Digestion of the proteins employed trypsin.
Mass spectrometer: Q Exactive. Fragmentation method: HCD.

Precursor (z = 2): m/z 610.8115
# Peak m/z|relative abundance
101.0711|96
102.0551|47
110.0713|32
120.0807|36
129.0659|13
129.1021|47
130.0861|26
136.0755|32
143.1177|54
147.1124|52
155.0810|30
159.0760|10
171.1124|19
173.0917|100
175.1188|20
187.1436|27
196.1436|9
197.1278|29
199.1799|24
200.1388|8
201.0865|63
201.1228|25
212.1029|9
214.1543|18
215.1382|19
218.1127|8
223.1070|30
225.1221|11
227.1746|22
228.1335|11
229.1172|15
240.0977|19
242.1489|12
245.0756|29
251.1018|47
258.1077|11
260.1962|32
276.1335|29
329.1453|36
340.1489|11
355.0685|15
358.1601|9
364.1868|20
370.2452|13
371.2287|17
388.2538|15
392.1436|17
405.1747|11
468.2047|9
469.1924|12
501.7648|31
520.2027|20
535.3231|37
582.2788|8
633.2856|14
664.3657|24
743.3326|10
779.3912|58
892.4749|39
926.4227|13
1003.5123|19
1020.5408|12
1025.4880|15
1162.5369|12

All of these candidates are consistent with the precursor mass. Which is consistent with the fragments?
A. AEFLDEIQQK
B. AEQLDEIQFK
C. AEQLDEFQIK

C, that is, AEQLDEFQIK. Matched b and y ions by option: 3 for A, 8 for B and 10 for C.

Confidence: 0.99
Fragment ions: 173.0917 a2; 101.0711 imm. Q; 201.0865 b2; 779.3912 y6; 147.1124 y1; 129.1021 y1-H2O; 102.0551 imm. E; 892.4749 y7; 535.3231 y4; 329.1453 b3; 120.0807 imm. F; 260.1962 y2; 501.7648 y8-H2O²⁺; 130.0861 y1-NH3; 664.3657 y5; 520.2027 int(DEFQ); 1003.5123 y8-NH3; 392.1436 int(DEF); 371.2287 y3-NH3; 388.2538 y3; 370.2452 y3-H2O; 1020.5408 y8; 405.1747 int(EFQ); 340.1489 int(LDE-H2O); 358.1601 int(LDE)